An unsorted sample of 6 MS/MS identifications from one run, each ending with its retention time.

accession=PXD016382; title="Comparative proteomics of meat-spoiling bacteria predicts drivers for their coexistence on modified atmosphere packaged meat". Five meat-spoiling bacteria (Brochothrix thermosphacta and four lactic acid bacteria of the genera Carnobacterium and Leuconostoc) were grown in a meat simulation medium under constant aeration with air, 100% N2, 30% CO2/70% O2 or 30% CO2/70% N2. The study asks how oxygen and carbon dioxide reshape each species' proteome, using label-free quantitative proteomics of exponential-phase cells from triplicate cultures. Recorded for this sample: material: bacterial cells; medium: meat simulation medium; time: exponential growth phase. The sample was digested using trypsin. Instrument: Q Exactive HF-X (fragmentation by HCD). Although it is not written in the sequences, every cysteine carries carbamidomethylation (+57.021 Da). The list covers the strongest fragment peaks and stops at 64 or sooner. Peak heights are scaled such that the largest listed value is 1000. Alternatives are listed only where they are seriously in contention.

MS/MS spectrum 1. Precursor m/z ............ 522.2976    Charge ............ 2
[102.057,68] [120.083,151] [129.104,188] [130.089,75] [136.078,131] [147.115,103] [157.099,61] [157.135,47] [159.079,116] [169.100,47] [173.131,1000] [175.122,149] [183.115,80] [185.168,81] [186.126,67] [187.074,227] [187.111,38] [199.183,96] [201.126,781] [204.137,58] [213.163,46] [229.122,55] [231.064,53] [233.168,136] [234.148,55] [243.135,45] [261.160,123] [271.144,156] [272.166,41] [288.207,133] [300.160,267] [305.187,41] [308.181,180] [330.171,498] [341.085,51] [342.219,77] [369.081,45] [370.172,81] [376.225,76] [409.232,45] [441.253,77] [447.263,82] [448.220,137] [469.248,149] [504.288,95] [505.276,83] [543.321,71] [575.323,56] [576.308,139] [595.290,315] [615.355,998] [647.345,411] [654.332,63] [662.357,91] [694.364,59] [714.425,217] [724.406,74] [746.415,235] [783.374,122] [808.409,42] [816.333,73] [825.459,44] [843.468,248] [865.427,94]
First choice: SLEVPASNVK
Confidence in the match: high
Ion assignments:
* 102.057 = E immonium
* 129.104 = y1-H2O
* 130.089 = y1-NH3
* 147.115 = y1
* 159.079 = internal AS
* 169.100 = internal PA
* 173.131 = a2
* 183.115 = b2-H2O
* 201.126 = b2
* 229.122 = internal EV
* 243.135 = internal LE
* 308.181 = y6++
* 330.171 = b3
* 342.219 = y3-H2O
* 447.263 = y4
* 469.248 = internal PASNV
* 615.355 = y6
* 714.425 = y7
* 825.459 = y8-H2O
* 843.468 = y8
RT: 35.7 min

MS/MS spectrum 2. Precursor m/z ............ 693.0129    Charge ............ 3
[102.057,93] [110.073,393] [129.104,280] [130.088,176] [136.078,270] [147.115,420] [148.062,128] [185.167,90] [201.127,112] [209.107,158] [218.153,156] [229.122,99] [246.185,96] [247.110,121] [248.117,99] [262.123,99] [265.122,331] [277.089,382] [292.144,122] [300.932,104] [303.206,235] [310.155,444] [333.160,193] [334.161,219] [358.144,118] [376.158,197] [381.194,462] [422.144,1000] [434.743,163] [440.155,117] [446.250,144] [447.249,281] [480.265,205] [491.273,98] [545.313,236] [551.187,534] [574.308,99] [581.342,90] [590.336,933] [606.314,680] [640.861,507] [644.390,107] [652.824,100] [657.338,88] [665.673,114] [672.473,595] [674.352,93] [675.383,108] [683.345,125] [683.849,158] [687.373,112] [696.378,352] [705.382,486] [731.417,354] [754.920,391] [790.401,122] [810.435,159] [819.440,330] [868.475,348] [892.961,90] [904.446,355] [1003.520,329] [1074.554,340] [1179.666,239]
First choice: EYM(+15.99)EVETPTLHSVAGGAAAK
Confidence in the match: high
Ion assignments:
* 102.057 = a1
* 110.073 = H immonium
* 129.104 = y1-H2O
* 130.088 = y1-NH3
* 136.078 = Y immonium
* 147.115 = y1
* 201.127 = y2-NH3
* 218.153 = y2
* 229.122 = internal EV
* 265.122 = a2
* 277.089 = internal M(+15.99)E
* 376.158 = b3-CH4SO
* 422.144 = b3-H2O
* 434.743 = y10++
* 440.155 = b3
* 545.313 = y7
* 551.187 = b4-H2O
* 590.336 = y13++
* 640.861 = y14++
* 696.378 = y15-H2O++
* 705.382 = y15++
* 731.417 = y9
* 754.920 = y16++
* 810.435 = y17-H2O++
* 819.440 = y17++
* 868.475 = y10
* 892.961 = y18++
* 1179.666 = y13
RT: 40.0 min

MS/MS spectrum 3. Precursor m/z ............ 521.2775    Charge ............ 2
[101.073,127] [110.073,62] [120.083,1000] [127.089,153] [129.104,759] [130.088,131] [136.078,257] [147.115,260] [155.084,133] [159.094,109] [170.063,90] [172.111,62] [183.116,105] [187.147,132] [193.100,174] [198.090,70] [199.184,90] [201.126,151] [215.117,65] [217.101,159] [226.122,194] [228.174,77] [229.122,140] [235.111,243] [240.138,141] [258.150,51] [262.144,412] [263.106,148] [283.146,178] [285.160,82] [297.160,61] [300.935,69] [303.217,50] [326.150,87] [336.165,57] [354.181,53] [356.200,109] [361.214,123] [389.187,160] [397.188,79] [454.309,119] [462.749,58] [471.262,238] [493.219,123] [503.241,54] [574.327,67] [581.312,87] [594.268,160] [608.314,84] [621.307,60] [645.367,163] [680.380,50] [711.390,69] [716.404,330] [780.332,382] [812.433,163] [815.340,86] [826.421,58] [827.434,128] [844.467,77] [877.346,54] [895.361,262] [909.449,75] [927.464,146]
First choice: (+43.01)-GPQAANVVKD
Confidence in the match: fairly high
Ion assignments:
* 101.073 = Q immonium
* 198.090 = b2
* 262.144 = y2
* 326.150 = b3
* 361.214 = y3
* 397.188 = b4
* 462.749 = y9-NH3++
* 471.262 = y9++
* 574.327 = y5
* 645.367 = y6
* 716.404 = y7
* 827.434 = y8-NH3
* 844.467 = y8
RT: 34.4 min

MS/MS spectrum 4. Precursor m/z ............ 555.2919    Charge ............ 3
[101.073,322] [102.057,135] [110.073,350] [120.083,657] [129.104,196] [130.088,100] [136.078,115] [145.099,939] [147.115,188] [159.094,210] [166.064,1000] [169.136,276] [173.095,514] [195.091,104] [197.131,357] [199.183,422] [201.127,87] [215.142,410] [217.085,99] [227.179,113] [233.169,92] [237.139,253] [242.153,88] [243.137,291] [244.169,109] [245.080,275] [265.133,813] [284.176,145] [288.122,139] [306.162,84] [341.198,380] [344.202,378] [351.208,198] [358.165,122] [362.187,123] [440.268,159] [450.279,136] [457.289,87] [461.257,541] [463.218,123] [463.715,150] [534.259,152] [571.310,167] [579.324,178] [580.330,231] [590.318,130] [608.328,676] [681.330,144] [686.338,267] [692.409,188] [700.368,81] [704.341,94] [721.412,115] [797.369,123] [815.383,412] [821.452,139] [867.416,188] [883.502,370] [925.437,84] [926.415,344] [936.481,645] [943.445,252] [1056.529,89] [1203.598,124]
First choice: (+27.99)-HVPVFIQEDMVGHK
Confidence in the match: fairly high
Ion assignments:
* 101.073 = Q immonium
* 102.057 = E immonium
* 110.073 = H immonium
* 120.083 = F immonium
* 129.104 = y1-H2O
* 130.088 = y1-NH3
* 147.115 = y1
* 166.064 = b1
* 169.136 = internal VP-CO
* 195.091 = internal GH
* 197.131 = internal VP
* 217.085 = internal ED-CO
* 237.139 = a2
* 242.153 = internal IQ
* 245.080 = internal ED
* 265.133 = b2
* 284.176 = y2
* 341.198 = y3
* 344.202 = internal PVF
* 362.187 = b3
* 440.268 = y4
* 457.289 = internal PVFI
* 461.257 = b4
* 463.218 = y8-H2O++
* 463.715 = y8-NH3++
* 571.310 = y5
* 580.330 = a5
* 590.318 = b5-H2O
* 608.328 = b5
* 686.338 = y6
* 700.368 = y12++
* 721.412 = b6
* 797.369 = y7-H2O
* 815.383 = y7
* 925.437 = y8-H2O
* 926.415 = y8-NH3
* 943.445 = y8
* 1056.529 = y9
* 1203.598 = y10
RT: 50.4 min

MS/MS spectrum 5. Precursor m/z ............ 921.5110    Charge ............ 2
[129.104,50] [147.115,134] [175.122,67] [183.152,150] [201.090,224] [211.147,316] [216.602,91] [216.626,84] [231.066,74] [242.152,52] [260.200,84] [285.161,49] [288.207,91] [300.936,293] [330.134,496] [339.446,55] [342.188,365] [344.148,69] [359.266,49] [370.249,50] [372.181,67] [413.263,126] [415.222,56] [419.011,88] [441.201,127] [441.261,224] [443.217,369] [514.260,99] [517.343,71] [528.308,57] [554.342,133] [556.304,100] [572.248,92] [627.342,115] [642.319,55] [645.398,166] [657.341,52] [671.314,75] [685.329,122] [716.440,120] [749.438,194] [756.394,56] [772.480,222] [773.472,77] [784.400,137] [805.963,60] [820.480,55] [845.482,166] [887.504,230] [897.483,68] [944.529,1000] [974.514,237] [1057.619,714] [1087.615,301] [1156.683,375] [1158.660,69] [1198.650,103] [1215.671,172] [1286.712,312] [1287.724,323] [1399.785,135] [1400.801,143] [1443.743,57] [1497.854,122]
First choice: AEEILAQLEEAGASAVIK
Confidence in the match: high
Ion assignments:
* 129.104 = y1-H2O
* 147.115 = y1
* 201.090 = b2
* 260.200 = y2
* 330.134 = b3
* 359.266 = y3
* 372.181 = internal EEI
* 415.222 = a4
* 443.217 = b4
* 517.343 = y5
* 528.308 = a5
* 556.304 = b5
* 627.342 = b6
* 645.398 = y7
* 716.440 = y8
* 845.482 = y9
* 974.514 = y10
* 1087.615 = y11
* 1198.650 = y12-NH3
* 1215.671 = y12
* 1286.712 = y13
* 1287.724 = y13 M+1
* 1399.785 = y14
* 1400.801 = y14 M+1
RT: 66.9 min

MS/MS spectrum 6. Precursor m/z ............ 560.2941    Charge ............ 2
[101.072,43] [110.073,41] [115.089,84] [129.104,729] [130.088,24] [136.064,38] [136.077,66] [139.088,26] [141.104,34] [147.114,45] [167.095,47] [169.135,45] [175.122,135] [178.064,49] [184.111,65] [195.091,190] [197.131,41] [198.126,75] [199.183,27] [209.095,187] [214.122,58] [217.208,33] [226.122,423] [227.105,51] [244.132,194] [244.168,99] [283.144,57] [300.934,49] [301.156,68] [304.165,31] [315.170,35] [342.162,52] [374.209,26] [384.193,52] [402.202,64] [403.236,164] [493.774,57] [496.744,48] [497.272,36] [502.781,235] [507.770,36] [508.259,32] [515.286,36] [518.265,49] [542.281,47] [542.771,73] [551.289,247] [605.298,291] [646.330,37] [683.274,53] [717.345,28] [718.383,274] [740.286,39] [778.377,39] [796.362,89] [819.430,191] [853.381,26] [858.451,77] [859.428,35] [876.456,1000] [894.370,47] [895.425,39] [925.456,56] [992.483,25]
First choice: DKGTLSDVER
Confidence in the match: high
Ion assignments:
* 175.122 = y1
* 226.122 = b2-H2O
* 227.105 = b2-NH3
* 244.132 = b2
* 283.144 = b3-H2O
* 301.156 = b3
* 304.165 = y2
* 374.209 = a4
* 384.193 = b4-H2O
* 402.202 = b4
* 403.236 = y3
* 493.774 = y9-H2O++
* 497.272 = b5-H2O
* 502.781 = y9++
* 515.286 = b5
* 518.265 = y4
* 551.289 = precursor-H2O++
* 605.298 = y5
* 717.345 = b7
* 718.383 = y6
* 819.430 = y7
* 858.451 = y8-H2O
* 859.428 = y8-NH3
* 876.456 = y8
RT: 28.4 min